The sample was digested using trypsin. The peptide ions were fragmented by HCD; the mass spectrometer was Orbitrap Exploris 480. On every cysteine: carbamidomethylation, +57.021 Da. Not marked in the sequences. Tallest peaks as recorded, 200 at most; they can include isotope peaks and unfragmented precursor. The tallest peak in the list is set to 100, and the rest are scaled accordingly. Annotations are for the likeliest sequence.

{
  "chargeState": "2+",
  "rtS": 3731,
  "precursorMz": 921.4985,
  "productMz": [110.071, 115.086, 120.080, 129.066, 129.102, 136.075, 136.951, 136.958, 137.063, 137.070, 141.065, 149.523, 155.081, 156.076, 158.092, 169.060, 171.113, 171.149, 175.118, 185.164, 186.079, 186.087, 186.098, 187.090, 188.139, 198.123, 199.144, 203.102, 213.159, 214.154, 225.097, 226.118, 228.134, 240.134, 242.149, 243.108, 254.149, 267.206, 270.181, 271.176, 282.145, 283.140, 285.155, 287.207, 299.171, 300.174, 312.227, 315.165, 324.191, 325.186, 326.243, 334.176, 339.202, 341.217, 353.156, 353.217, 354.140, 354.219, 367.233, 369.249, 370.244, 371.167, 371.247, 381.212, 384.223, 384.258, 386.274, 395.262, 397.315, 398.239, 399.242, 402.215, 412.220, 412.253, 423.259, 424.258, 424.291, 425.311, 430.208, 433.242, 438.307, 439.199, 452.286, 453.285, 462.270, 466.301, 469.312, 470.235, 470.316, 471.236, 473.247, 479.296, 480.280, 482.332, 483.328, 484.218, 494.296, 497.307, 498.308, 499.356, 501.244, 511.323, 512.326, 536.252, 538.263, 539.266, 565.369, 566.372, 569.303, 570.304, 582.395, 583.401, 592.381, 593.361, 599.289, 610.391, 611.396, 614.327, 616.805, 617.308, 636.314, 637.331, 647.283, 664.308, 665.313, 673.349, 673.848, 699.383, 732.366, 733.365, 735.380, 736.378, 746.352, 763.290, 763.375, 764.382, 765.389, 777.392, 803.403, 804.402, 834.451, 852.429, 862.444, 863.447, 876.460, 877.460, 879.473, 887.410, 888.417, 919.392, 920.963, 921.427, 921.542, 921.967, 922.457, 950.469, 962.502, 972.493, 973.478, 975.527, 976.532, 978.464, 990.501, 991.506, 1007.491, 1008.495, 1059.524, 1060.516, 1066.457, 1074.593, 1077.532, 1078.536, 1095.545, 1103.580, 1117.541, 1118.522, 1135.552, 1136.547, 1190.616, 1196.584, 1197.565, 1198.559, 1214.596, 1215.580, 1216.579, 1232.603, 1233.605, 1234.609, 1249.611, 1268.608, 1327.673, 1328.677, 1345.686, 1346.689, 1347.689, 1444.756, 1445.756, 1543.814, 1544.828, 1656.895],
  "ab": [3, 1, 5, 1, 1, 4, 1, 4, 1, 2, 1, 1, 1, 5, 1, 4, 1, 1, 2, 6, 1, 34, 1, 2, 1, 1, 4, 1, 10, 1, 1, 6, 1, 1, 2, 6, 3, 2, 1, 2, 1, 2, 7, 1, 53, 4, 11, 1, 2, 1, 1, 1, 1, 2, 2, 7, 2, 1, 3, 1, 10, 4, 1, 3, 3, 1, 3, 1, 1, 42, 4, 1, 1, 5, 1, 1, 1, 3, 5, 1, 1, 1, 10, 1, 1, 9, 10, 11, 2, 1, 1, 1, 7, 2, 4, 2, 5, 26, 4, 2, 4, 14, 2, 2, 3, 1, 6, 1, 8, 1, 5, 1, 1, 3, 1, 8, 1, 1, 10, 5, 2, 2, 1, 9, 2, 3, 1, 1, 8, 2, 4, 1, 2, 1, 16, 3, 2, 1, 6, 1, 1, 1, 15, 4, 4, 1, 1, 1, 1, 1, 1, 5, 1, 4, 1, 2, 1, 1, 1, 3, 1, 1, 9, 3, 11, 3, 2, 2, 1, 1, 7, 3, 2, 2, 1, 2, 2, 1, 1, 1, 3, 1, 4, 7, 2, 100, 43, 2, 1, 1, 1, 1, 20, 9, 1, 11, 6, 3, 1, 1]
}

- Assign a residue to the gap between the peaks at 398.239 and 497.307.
  The gap amounts to 99.068; the matching residue is valine (V) at residue mass 99.068.

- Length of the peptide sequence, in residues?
  Length: 17 residues.

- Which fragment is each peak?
  110.071  imm H
120.080  imm F
136.075  imm Y
156.076  y1
158.092  a2
169.060  b2-NH3
171.149  internal-VV-CO
185.164  internal-LV-CO
186.087  b2
187.090  b2 isotope
198.123  internal-PQ-CO
199.144  internal-VV
213.159  internal-LV
214.154  internal-QL-CO
225.097  y2-H2O
226.118  internal-PQ
228.134  internal-VQ
242.149  internal-QL
243.108  y2
271.176  a3
282.145  b3-NH3
283.140  internal-PQG
299.171  b3
300.174  b3 isotope
312.227  internal-LVV
315.165  internal-VQS
334.176  internal-AYV
339.202  internal-IPQ
341.217  internal-QLV
353.156  y3-H2O
354.140  y3-NH3
370.244  a4
371.167  y3
371.247  a4 isotope
381.212  b4-NH3
398.239  b4
399.242  b4 isotope
425.311  internal-LVVI
430.208  internal-PQGF
433.242  internal-AYVV
439.199  internal-GFAY
469.312  a5
470.235  y4
470.316  a5 isotope
471.236  y4 isotope
479.296  b5-H2O
480.280  b5-NH3
497.307  b5
498.308  b5 isotope
501.244  internal-PQGFA
569.303  y5
570.304  y5 isotope
582.395  a6
583.401  a6 isotope
592.381  b6-H2O
593.361  b6-NH3
610.391  b6
611.396  b6 isotope
616.805  y11++
617.308  y11++ isotope
664.308  internal-PQGFAY
665.313  internal-PQGFAY isotope
673.349  y12++
673.848  y12++ isotope
732.366  y6
733.365  y6 isotope
803.403  y7
804.402  y7 isotope
950.469  y8
1007.491  y9
1008.495  y9 isotope
1117.541  y10-H2O
1118.522  y10-NH3
1135.552  y10
1136.547  y10 isotope
1214.596  y11-H2O
1215.580  y11-NH3
1216.579  y11-NH3 isotope
1232.603  y11
1233.605  y11 isotope
1234.609  y11 2nd isotope
1327.673  y12-H2O
1328.677  y12-H2O isotope
1345.686  y12
1346.689  y12 isotope
1347.689  y12 2nd isotope
1444.756  y13
1445.756  y13 isotope
1543.814  y14
1544.828  y14 isotope
1656.895  y15

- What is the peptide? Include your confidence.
  GQLVVIPQGFAYVVQSH
ID confidence: confident, 99%

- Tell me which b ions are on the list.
  b2, b3, b4, b5 and b6.